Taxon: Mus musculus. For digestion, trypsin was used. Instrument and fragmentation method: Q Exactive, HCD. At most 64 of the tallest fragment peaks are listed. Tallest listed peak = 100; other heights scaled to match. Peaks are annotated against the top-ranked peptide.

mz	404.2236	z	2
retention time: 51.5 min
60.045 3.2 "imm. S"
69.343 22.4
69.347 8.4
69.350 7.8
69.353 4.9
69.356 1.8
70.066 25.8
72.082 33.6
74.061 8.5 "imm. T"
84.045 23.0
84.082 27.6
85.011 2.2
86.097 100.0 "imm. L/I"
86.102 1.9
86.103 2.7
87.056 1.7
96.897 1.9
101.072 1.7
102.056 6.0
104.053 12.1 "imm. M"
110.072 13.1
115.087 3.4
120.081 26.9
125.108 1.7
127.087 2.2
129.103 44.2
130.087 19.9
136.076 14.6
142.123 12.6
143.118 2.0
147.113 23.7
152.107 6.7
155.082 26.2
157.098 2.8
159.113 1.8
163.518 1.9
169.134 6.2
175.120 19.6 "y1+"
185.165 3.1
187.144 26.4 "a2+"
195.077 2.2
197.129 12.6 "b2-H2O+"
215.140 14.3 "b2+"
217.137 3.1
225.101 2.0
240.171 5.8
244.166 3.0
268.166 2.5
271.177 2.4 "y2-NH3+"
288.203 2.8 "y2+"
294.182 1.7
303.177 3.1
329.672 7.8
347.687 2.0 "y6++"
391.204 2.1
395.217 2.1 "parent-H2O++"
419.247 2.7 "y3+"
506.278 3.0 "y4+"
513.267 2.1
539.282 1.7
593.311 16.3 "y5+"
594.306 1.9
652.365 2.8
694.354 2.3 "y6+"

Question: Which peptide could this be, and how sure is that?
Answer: LTSSMLR (99%)